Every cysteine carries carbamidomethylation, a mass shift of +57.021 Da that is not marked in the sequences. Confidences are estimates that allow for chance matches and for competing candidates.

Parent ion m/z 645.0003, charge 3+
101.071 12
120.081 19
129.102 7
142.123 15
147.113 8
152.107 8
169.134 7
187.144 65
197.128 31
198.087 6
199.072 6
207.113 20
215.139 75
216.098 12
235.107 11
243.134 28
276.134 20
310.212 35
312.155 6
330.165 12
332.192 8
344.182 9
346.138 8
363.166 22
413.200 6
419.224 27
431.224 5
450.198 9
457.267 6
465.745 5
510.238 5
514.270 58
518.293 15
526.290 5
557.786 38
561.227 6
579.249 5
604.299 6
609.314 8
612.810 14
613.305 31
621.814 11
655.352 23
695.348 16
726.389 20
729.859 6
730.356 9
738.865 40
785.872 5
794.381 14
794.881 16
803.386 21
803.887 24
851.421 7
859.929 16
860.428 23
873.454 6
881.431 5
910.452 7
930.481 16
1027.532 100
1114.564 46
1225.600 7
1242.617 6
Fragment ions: 147.113 y(1); 332.192 y(3); 419.224 y(4); 518.293 y(5); 655.352 y(6); 726.389 y(7); 873.454 y(8); 930.481 y(9); 465.745 y(9)²⁺; 1027.532 y(10); 514.270 y(10)²⁺; 1114.564 y(11); 557.786 y(11)²⁺; 1242.617 y(12); 621.814 y(12)²⁺; 695.348 y(13)²⁺; 738.865 y(14)²⁺; 803.386 y(15)²⁺; 859.929 y(16)²⁺; 910.452 y(17)²⁺; 215.139 b(2); 457.267 b(4); 129.102 y(1)-H2O; 1225.600 y(12)-NH3; 612.810 y(12)-H2O²⁺; 613.305 y(12)-NH3²⁺; 729.859 y(14)-H2O²⁺; 730.356 y(14)-NH3²⁺; 794.381 y(15)-H2O²⁺; 851.421 y(16)-NH3²⁺; 197.128 b(2)-H2O; 310.212 b(3)-H2O; 526.290 b(5)-H2O; 187.144 a(2); 198.087 QS-H2O internal; 207.113 SF-CO internal; 216.098 QS internal; 235.107 SF internal; 243.134 LE internal; 276.134 FQ internal; 312.155 LES-H2O internal; 330.165 LES internal; 344.182 TLE internal; 363.166 SFQ internal; 413.200 GFAH internal; 450.198 SFQS internal; 510.238 PGFAH internal; 609.314 PGFAHV internal; 101.071 imm. Q; 120.081 imm. F; 794.881 y(15)-H2O²⁺ 13C; 803.887 y(15)²⁺ 13C; 860.428 y(16)²⁺ 13C
Best hit: LTLESFQSPGFAHVSGQK
Certainty: confident, 99%
Formula: C87H133N23O27
Calculated monoisotopic mass: 1931.9741 Da
Precursor mass error: +2.6 ppm
Cleavages seen: 16 of 17
Measured neutral mass: 1931.979 Da
Order not shown by the fragments: G16-Q17

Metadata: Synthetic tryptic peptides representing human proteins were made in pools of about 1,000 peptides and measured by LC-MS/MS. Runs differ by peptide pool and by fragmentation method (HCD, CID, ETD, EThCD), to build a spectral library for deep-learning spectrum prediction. The sample: run type: standard; material: synthetic tryptic peptide pool. The fragmentation method was HCD, and the measurements were made on Orbitrap Fusion ETD. No biological sample was used; the peptides were synthesised.